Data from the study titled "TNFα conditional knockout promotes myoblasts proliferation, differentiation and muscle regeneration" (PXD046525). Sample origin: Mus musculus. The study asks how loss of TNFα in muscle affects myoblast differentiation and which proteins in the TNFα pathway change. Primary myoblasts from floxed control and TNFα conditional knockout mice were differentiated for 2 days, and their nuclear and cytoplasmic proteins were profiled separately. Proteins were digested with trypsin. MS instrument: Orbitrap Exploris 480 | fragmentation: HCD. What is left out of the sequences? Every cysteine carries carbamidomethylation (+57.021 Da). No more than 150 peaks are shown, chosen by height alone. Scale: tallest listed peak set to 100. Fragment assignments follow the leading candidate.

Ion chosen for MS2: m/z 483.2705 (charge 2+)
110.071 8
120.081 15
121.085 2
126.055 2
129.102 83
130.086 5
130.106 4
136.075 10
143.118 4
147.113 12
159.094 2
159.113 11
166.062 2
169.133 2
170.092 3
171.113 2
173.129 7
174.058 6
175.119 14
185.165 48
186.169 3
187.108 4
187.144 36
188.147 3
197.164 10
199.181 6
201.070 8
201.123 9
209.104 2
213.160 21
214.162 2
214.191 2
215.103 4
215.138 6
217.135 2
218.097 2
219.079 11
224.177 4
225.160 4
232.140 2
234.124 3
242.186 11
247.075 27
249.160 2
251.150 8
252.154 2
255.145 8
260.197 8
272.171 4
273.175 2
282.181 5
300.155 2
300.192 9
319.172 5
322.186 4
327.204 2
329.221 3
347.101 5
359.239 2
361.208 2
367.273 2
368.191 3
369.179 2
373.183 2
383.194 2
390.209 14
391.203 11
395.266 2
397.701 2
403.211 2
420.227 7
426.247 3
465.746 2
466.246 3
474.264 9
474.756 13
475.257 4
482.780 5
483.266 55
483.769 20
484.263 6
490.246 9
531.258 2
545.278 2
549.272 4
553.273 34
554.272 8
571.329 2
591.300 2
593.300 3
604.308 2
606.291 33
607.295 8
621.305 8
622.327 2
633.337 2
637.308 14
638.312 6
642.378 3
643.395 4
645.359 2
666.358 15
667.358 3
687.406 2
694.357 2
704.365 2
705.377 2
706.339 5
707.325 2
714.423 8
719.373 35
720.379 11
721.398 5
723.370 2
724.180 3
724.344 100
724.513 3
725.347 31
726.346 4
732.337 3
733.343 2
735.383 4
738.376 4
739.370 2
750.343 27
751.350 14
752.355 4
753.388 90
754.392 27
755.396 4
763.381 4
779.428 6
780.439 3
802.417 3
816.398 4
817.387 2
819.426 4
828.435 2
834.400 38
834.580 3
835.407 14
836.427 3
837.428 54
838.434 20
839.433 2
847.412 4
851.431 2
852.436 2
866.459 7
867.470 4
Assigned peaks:
175.119 → y1
272.171 → y2
403.211 → y3
490.246 → y4
637.308 → y5
724.344 → y6
837.428 → y7
242.186 → b2
329.221 → b3
694.357 → b6
255.145 → y2-17
706.339 → y6-18
707.325 → y6-17
224.177 → b2-18
225.160 → b2-17
214.191 → a2
474.264 → parent-18^2
474.756 → parent-17^2
483.266 → parent^2
120.081 → F immonium
121.085 → F immonium iso1
273.175 → y2 iso1
475.257 → parent-17^2 iso1
483.769 → parent^2 iso1
638.312 → y5 iso1
725.347 → y6 iso1
726.346 → y6 iso2
838.434 → y7 iso1
839.433 → y7 iso2
Top candidate: KLSFSMPR
Posterior probability: 90%
PTMs: none
Backbone bonds with an ion: 7 of 7
Protein match: AHNAK nucleoprotein 2 (Ahnak2, A0A7N9VR94)
Position in protein: 2764-2771